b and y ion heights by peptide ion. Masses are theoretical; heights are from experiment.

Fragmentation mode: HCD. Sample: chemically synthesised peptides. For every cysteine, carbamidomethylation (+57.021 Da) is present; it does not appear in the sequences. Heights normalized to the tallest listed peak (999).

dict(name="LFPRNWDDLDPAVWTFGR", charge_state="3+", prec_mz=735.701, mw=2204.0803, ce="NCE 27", peaks=[(933.49, 999, "y8"), (666.34, 959, "y5"), (467.25, 849, "y8++"), (1272.60, 709, "b10"), (972.97, 569, "y16++"), (765.40, 440, "y6"), (480.26, 310, "y4"), (261.16, 230, "b2"), (836.44, 200, "y7"), (1044.49, 190, "b8"), (1048.52, 170, "y9"), (636.80, 150, "b10++"), (1157.57, 150, "b9"), (379.21, 100, "y3"), (720.85, 90, "b12++"), (1440.69, 70, "b12"), (929.46, 60, "b7"), (175.12, 50, "y1"), (232.14, 50, "y2"), (522.75, 50, "b8++"), (770.38, 50, "b13++"), (524.76, 40, "y9++"), (358.21, 30, "b3"), (685.33, 30, "b11++"), (814.44, 30, "b6"), (863.42, 20, "b14++"), (1161.61, 20, "y10"), (1276.63, 20, "y11")])

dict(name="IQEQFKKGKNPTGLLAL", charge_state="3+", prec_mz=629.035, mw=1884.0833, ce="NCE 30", peaks=[(785.44, 999, "b14++"), (841.98, 999, "b15++"), (132.10, 739, "y1"), (203.14, 729, "y2"), (877.50, 599, "b16++"), (242.15, 380, "b2"), (728.90, 140, "b13++"), (822.48, 120, "y15++"), (371.19, 90, "b3"), (499.25, 60, "b4"), (700.39, 60, "b12++"), (886.51, 60, "y16++"), (316.22, 50, "y3"), (646.32, 40, "b5"), (902.51, 30, "b7"), (1201.67, 30, "b10"), (480.27, 20, "b8++"), (1087.63, 20, "b9")])

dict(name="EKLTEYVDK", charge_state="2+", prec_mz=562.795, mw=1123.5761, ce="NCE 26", peaks=[(867.45, 999, "y7"), (754.36, 659, "y6"), (498.27, 240, "y8++"), (524.27, 230, "y4"), (262.14, 200, "y2"), (371.23, 200, "b3"), (653.31, 200, "y5"), (147.11, 150, "y1"), (258.14, 90, "b2"), (361.21, 90, "y3"), (978.48, 80, "b8"), (472.28, 20, "b4"), (601.32, 20, "b5"), (863.45, 20, "b7")])

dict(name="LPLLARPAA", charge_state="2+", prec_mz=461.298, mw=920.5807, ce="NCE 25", peaks=[(404.76, 999, "y8++"), (711.45, 310, "y7"), (598.37, 290, "y6"), (485.28, 190, "y5"), (211.14, 180, "b2"), (808.50, 100, "y8"), (324.23, 90, "b3"), (414.25, 30, "y4"), (437.31, 30, "b4"), (258.14, 20, "y3"), (356.23, 20, "y7++"), (664.45, 20, "b6"), (416.77, 10, "b8++")])

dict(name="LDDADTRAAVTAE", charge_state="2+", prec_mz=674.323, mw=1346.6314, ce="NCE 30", peaks=[(219.10, 999, "y2"), (1028.50, 979, "b10"), (148.06, 839, "y1"), (929.43, 559, "b9"), (1129.55, 470, "b11"), (229.12, 410, "b2"), (320.15, 390, "y3"), (344.15, 360, "b3"), (1119.53, 350, "y11"), (818.44, 280, "y8"), (933.46, 260, "y9"), (465.22, 250, "b9++"), (565.28, 190, "b11++"), (1234.55, 190, "y12"), (1200.59, 170, "b12"), (1004.50, 150, "y10"), (858.40, 120, "b8"), (787.36, 90, "b7"), (429.70, 80, "b8++"), (514.75, 80, "b10++"), (415.18, 70, "b4"), (419.21, 70, "y4"), (717.39, 70, "y7"), (530.21, 40, "b5"), (600.80, 40, "b12++")])

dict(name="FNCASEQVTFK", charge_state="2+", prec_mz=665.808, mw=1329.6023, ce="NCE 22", peaks=[(262.12, 999, "b2"), (838.43, 999, "y7"), (1069.50, 935, "y9"), (535.25, 806, "y9++"), (909.47, 774, "y8"), (422.15, 612, "b3"), (395.23, 580, "y3"), (592.27, 419, "y10++"), (294.18, 258, "y2"), (493.19, 258, "b4"), (751.40, 258, "y6"), (622.36, 226, "y5"), (494.30, 193, "y4"), (147.11, 161, "y1"), (936.39, 97, "b8"), (580.22, 64, "b5"), (837.32, 64, "b7"), (1037.44, 64, "b9"), (1183.54, 64, "y10"), (709.26, 32, "b6"), (1184.50, 32, "b10")])